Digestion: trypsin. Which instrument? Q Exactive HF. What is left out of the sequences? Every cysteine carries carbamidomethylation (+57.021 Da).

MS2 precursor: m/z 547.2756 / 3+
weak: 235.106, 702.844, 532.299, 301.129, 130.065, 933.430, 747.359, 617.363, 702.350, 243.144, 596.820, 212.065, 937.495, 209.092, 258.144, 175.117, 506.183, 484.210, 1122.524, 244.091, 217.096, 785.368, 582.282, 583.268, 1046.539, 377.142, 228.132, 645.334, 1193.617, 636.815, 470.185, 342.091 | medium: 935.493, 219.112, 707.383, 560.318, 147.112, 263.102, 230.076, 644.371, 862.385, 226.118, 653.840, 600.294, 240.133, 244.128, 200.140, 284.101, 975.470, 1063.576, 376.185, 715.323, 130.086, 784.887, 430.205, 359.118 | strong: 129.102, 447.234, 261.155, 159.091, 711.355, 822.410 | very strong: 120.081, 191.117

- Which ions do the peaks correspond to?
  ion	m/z
y1 +K	147.112
y2 +N	261.155
y3 +W	447.234
y4 +I	560.318
y5 +F	707.383
y6 +D	822.410
y7 +I	935.493
y8^2 +K	532.299
y9^2 +E	596.820
y10^2 +N	653.840
y11^2 +D	711.355
y12^2 +F	784.887
b2 +AF	219.112
b8	933.430
b12^2	747.359
y1-18	129.102
y1-17	130.086
y2-18	243.144
y2-17	244.128
y3-17	430.205
y10-17^2	645.334
y11-18^2	702.350
y11-17^2	702.844
a2	191.117
DN internal	230.076
FD-28 internal	235.106
EK-18 internal	240.133
NE internal	244.091
EK internal	258.144
FD internal	263.102
WN internal	301.129
DNE internal	359.118
IDF internal	376.185
FDN internal	377.142
FDNE internal	506.183
immonium F	120.081
immonium W	159.091

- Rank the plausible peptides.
  AFDNEKIDFIWNK
Confidence in the match: 99%
Lower-ranked matches: none close

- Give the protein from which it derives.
  Thioredoxin reductase (BATR1942_15300, A0ABM5M1P7), residues 190 to 202.

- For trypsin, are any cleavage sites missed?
  n = 1; after K6.

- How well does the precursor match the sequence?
  The calculated m/z equals 547.2753; accordingly, the error equals +0.5 ppm.

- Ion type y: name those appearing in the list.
  y1, y2, y3, y4, y5, y6, y7, y8, y9, y10, y11 and y12.